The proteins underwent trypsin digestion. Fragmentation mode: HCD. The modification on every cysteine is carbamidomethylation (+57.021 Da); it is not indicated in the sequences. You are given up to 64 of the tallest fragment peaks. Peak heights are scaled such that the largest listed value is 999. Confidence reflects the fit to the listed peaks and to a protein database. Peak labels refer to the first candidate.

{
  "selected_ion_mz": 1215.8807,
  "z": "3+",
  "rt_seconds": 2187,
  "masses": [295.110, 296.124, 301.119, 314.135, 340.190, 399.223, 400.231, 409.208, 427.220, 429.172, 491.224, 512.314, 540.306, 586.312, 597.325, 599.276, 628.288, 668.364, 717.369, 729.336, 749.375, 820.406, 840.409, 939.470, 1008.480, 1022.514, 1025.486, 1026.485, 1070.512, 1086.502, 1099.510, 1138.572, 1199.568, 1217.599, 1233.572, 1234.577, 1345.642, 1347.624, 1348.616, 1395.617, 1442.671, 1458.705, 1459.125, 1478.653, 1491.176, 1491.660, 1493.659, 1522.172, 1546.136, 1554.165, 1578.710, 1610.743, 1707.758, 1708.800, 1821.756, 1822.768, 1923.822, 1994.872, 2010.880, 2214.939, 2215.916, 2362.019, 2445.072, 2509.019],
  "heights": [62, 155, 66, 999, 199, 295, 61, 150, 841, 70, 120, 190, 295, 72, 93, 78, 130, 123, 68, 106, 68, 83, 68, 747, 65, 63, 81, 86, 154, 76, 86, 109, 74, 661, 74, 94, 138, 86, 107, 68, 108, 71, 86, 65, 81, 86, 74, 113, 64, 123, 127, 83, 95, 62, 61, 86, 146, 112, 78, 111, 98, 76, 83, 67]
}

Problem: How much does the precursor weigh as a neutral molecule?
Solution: 3644.620 Da. Working: subtract the proton mass 1.00728 from the m/z, then multiply by 3.

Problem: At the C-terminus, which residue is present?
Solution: Threonine, i.e. T.

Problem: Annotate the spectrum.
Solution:
- 491.224: y4
- 628.288: y5
- 729.336: y6
- 939.470: y8
- 1070.512: y9
- 1233.572: y10
- 1347.624: y11
- 1821.756: y15
- 314.135: b3
- 427.220: b4
- 540.306: b5
- 597.325: b6
- 668.364: b7
- 840.409: b9
- 1025.486: b11
- 1138.572: b12
- 296.124: b3-H2O
- 409.208: b4-H2O
- 1008.480: b11-NH3
- 399.223: a4
- 295.110: internal M(ox)F
- 340.190: internal PEL
- 586.312: internal PLTHH
- 749.375: internal PLTHHY
- 1026.485: b11 isotope
- 1234.577: y10 isotope
- 1822.768: y15 isotope

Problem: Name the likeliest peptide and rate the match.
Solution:
1. SPELIGAGDQGIM(ox)FGYATDETENYMPLTHHYAT	99%

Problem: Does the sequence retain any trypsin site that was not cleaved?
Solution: No site was missed.

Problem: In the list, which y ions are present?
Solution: y4, y5, y6, y8, y9, y10, y11 and y15.